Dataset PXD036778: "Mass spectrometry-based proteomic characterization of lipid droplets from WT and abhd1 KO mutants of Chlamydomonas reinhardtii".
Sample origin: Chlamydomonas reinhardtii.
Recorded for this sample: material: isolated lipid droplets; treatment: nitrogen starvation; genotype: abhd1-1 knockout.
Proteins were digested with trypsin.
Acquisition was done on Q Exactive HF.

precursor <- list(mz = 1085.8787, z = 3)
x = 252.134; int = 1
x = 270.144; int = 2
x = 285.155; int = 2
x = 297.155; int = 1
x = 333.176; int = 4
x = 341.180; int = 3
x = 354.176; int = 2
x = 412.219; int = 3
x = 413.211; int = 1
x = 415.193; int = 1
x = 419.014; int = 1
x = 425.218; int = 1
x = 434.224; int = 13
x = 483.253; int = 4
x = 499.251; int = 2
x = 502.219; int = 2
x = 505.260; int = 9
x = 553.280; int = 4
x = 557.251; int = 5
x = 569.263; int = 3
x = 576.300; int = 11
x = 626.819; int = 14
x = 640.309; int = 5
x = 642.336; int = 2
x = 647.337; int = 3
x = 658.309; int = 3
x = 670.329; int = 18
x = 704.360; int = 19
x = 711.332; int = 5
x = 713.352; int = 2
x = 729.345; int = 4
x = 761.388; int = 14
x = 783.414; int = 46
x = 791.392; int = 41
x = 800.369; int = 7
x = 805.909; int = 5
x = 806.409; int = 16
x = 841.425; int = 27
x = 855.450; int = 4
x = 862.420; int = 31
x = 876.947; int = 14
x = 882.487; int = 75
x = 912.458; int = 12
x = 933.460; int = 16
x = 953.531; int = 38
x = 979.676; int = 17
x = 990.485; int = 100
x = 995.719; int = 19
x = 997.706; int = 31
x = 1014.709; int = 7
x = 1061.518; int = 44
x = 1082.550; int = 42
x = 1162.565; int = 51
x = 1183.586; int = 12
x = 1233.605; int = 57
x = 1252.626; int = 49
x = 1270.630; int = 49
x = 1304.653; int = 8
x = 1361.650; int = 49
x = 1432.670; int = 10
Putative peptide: HYQQLLVAETSPTAAAAAAGAATAGAASGAAATGEK
Match confidence: almost certain
Mods: none
Elemental formula: C138H223N41O50
Precursor mass error: -0.8 ppm
Share of listed intensity explained: 85%
Cleavages seen: 26 of 35
Protein match: DUF1365-domain-containing protein (CHLRE_06g269300v5, A0A2K3DN87)
Residues: 240-275
Annotation: 252.134 (internal-PTA-H2O); 270.144 (internal-PTA); 285.155 (internal-AAAA); 333.176 (y3+); 341.180 (internal-PTAA); 412.219 (internal-PTAAA); 434.224 (y4+); 483.253 (internal-PTAAAA); 505.260 (y5+); 557.251 (b4+); 576.300 (y6+); 626.819 (b11-H2O++); 642.336 (a5+); 647.337 (y7+); 670.329 (b5+); 704.360 (y8+); 761.388 (b14-H2O++); 783.414 (b6+); 791.392 (y9+); 805.909 (b15++); 841.425 (b16++); 862.420 (y10+); 876.947 (b17++); 882.487 (b7+); 912.458 (b18++); 933.460 (y11+); 953.531 (b8+); 990.485 (y12+); 1061.518 (y13+); 1082.550 (b9+); 1162.565 (y14+); 1233.605 (y15+); 1252.626 (b11-H2O+); 1270.630 (b11+); 1304.653 (y16+); 1361.650 (y17+)